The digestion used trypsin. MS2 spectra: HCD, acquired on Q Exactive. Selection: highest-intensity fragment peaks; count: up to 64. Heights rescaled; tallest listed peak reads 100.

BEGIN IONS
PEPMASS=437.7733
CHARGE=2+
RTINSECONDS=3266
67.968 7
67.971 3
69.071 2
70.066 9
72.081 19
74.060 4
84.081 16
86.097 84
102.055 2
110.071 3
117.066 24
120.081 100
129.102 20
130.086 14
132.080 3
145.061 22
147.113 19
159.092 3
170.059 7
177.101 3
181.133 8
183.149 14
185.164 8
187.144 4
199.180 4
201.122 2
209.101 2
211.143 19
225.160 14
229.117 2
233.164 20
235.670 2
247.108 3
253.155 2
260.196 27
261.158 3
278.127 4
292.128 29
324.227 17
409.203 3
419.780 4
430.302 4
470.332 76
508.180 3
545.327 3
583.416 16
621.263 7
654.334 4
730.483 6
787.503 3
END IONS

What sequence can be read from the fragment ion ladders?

The 2+ precursor ion, m/z 437.7733, has neutral mass 873.532 Da.

The y series is read from the C-terminus and starts from water plus a proton (19.018):
y1 147.113: +128.095 = K
y2 260.196: +113.083 = L/I
y4 470.332: +210.136 = a gap that could be L/I + P
y5 583.416: +113.084 = L/I
y6 730.483: +147.067 = F
y7 787.503: +57.020 = G
Taking the last y ion from MH+ leaves 87.04 = S

b series, N-terminal end first, starting from the mass of a proton (1.007):
b2 145.061: +144.054 = a gap that could be G + S
b3 292.128: +147.067 = F

From these steps alone: SGFL<210.136>LK. I and L are not distinguished.

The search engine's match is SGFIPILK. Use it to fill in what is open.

The gap of 210.136 is PI, calculated 210.137.
Whole peptide: calculated 873.532 Da, measured 873.532.

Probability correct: 0.99
Fragment matches: 70.066 (imm(P)), 84.081 (imm(K-NH3)), 86.097 (imm(L/I)), 117.066 (a2), 120.081 (imm(F)), 129.102 (y1-H2O), 130.086 (y1-NH3), 145.061 (b2), 147.113 (y1), 183.149 (internal IP-CO), 211.143 (internal IP), 233.164 (internal FI-CO), 235.670 (y4 2+), 260.196 (y2), 261.158 (internal FI), 292.128 (b3), 324.227 (internal IPI), 470.332 (y4), 583.416 (y5), 730.483 (y6), 787.503 (y7)